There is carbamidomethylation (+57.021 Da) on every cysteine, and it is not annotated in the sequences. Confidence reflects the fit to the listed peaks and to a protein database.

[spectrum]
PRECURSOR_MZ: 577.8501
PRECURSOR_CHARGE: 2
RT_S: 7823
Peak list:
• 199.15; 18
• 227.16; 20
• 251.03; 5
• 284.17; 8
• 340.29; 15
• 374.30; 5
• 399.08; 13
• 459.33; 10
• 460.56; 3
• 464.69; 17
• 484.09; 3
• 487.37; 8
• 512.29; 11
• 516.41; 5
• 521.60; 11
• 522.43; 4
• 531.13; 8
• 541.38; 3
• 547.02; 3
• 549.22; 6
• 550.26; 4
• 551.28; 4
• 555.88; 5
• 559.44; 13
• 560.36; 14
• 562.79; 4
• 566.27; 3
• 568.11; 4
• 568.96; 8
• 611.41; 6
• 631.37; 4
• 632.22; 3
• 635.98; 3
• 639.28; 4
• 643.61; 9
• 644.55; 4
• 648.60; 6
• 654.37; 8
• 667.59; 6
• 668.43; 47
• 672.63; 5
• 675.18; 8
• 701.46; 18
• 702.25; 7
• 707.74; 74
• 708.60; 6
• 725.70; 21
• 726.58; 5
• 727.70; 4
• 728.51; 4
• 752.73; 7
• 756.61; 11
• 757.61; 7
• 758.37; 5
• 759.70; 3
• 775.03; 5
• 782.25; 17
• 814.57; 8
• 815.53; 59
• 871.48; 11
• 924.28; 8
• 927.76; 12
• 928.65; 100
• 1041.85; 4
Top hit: LLLFGVLDEK[+8.0142]
ID confidence: almost certain
Mods: a heavy SILAC label on K10 | Formula: C49[13C]6H91N9[15N]2O15 | Theoretical neutral mass: 1153.6838 Da | Precursor mass error: +1.6 ppm | Explained intensity: 53% | Bond coverage: 8 of 9 | Source protein: Cytochrome D ubiquinol oxidase, subunit I (cydA, A0A0H3K7Z3) | Location: 268-277 | Taxon: Staphylococcus aureus | Neutral mass: 1153.686 Da
Annotation:
  928.65 y8
  815.53 y7
  668.43 y6
  227.16 b2
  199.15 a2
  464.69 y8^2
  340.29 b3
  399.08 y3
  512.29 y4
  521.60 y9^2
  871.48 b8
  756.61 b7
  459.33 a4
  643.61 b6
  487.37 b4
  568.96 p-H2O^2
  284.17 y2
  611.41 y5
  516.41 a5
  644.55 b6 M+1

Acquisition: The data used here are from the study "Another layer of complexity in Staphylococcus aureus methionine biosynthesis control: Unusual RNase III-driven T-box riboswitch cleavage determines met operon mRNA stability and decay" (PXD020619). Source species: Staphylococcus aureus subsp. aureus str. Newman. Digestion enzyme: trypsin. Fragmentation method: CID. Fragments were measured at unit resolution, so match them within 0.5 m/z.